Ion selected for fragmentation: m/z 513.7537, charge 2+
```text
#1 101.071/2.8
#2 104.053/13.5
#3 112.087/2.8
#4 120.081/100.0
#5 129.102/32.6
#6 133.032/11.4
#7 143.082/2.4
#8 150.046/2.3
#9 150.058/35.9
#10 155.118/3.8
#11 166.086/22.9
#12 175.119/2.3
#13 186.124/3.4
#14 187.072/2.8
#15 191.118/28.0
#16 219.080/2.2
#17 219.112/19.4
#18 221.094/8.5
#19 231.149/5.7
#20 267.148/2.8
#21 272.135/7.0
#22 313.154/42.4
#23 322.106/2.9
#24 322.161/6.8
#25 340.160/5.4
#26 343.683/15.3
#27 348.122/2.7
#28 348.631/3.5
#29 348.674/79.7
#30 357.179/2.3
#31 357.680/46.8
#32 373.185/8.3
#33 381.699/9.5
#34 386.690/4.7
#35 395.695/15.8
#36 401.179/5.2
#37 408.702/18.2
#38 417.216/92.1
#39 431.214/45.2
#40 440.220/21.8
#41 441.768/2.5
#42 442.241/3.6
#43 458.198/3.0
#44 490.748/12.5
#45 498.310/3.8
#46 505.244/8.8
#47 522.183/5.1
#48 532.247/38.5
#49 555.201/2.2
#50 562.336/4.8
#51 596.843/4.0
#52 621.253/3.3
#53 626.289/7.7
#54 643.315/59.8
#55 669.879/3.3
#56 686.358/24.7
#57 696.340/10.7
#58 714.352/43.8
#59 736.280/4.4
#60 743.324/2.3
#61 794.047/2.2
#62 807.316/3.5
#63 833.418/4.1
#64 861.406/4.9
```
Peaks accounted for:
mz,ion
166.086,y1+ +F
313.154,y2+ +F
272.135,b2+ +RD
401.179,b3+ +E
458.198,b4+ +G
643.315,b6+ +GK
322.161,b6++
714.352,b7+ +A
357.680,b7++
431.214,b8++ +F
626.289,b6-NH3+
696.340,b7-H2O+
348.674,b7-H2O++
373.185,a3+
686.358,a7+
505.244,precursor-NH3++
186.124,int(GK)
187.072,int(EG)
191.118,int(AF-CO)
219.112,int(AF)
112.087,immonium R-NH3
120.081,immonium F
Sequences that fit:
1. RDEGGKAFF | firm, 99%
Mods: none; Molecular formula: C46H67N13O14; Theoretical neutral mass: 1025.4930 Da; Mass error: -0.2 ppm; Explained intensity: 58%; Backbone bonds with an ion: 6 of 8; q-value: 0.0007; Stretches of unproven order: R1-D2, G5-K6

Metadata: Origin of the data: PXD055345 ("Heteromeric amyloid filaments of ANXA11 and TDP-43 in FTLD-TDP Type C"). Sample organism: Homo sapiens. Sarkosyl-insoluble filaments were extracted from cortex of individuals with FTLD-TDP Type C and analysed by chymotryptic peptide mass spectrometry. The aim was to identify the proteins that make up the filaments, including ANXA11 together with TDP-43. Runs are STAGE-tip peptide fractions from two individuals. Conditions of this sample: material: prefrontal cortex, sarkosyl-insoluble filament extract; clinical group: FTLD-TDP type C; extract: sarkosyl-insoluble, chymotrypsin digest; fraction: 1. The proteins had been digested by chymotrypsin. Fragmentation: HCD; instrument: Q Exactive Plus.